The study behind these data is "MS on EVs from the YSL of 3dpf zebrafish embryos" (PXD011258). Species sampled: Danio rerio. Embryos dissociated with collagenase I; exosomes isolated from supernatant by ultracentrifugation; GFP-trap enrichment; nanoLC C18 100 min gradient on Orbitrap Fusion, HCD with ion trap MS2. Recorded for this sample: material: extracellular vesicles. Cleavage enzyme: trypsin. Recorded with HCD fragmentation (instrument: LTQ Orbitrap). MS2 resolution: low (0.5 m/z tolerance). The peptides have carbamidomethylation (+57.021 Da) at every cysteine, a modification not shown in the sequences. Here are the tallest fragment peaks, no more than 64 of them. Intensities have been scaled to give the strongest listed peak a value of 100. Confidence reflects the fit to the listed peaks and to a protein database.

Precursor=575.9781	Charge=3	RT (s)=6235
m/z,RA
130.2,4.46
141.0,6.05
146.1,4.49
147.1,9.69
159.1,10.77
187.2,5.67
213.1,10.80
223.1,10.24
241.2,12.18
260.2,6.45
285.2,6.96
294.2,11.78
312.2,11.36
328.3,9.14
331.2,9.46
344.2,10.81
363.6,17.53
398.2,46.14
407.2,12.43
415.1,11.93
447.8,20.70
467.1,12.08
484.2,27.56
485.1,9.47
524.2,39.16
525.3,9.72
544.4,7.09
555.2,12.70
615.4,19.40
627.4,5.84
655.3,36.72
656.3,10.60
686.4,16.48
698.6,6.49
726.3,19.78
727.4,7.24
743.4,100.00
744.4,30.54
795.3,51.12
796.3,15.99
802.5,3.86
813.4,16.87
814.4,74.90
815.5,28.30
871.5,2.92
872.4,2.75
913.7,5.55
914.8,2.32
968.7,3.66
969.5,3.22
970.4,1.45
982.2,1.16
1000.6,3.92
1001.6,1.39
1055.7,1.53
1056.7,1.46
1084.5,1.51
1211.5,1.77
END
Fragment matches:
| m/z | ion |
|---|---|
| 147.1 | y1 +K |
| 260.2 | y2 +I |
| 331.2 | y3 +A |
| 544.4 | y5 +NV |
| 615.4 | y6 +A |
| 686.4 | y7 +A |
| 743.4 | y8 +G |
| 814.4 | y9 +A |
| 913.7 | y10 +V |
| 1000.6 | y11 +S |
| 241.2 | b2 +(+26)-IT |
| 312.2 | b3 +A |
| 524.2 | b5 +PD |
| 655.3 | b6 +M |
| 328.3 | b6++ |
| 726.3 | b7 +A |
| 813.4 | b8 +S |
| 698.6 | b15++ |
| 223.1 | b2-H2O |
| 294.2 | b3-H2O |
| 795.3 | b8-H2O |
| 447.8 | b9-H2O++ |
| 213.1 | a2 |
| 627.4 | a6 |
| 525.3 | b5 M+1 |
| 656.3 | b6 M+1 |
| 727.4 | b7 M+1 |
| 744.4 | y8 M+1 |
| 796.3 | b8-H2O M+1 |
| 815.5 | y9 M+1 |
| 914.8 | y10 M+1 |
| 1001.6 | y11 M+1 |
Best candidate: (+26)-ITAPDMASVAGAANVAIK - high
Precursor mass error: -0.4 ppm
Share of listed intensity explained: 73%
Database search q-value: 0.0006
Neutral mass: 1724.912 Da